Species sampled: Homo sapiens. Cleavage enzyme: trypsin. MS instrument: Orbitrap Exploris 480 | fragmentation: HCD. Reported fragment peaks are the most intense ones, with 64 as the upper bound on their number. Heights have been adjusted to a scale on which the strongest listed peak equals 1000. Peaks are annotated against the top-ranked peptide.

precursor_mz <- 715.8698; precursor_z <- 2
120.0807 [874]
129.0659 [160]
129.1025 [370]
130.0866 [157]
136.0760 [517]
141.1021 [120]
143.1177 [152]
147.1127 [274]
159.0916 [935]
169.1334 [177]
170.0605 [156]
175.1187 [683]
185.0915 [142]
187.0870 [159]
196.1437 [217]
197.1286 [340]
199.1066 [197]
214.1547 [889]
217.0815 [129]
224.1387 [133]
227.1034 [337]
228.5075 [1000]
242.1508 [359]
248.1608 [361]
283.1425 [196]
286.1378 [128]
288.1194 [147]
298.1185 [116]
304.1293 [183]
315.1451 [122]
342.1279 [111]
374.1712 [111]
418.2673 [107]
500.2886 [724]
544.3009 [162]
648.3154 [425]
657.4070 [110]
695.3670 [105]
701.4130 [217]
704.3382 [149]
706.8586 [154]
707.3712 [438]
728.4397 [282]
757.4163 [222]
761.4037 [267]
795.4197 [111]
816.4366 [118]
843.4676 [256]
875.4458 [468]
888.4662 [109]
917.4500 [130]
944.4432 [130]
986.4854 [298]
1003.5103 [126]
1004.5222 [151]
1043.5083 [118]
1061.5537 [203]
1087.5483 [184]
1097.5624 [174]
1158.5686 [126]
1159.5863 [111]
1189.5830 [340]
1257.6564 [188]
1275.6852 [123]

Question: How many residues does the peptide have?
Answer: Residues: 12.

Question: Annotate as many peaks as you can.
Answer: 147.1127 (y1+ +K), 248.1608 (y2+ +T), 648.3154 (y6+), 761.4037 (y7+ +L), 875.4458 (y8+ +N), 1003.5103 (y9+ +Q), 1189.5830 (y10+ +W), 242.1508 (b2+ +QI), 129.1025 (y1-H2O+), 130.0866 (y1-NH3+), 986.4854 (y9-NH3+), 224.1387 (b2-H2O+), 214.1547 (a2+), 706.8586 (parent-H2O++), 286.1378 (int. GLD), 159.0916 (Imm-W), 1004.5222 (y9+ isotope)

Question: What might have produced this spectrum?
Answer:
1. QIWQNLGLDDTK, 99%

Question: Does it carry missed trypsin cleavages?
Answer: Count: 0.

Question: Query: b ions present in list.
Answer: b2.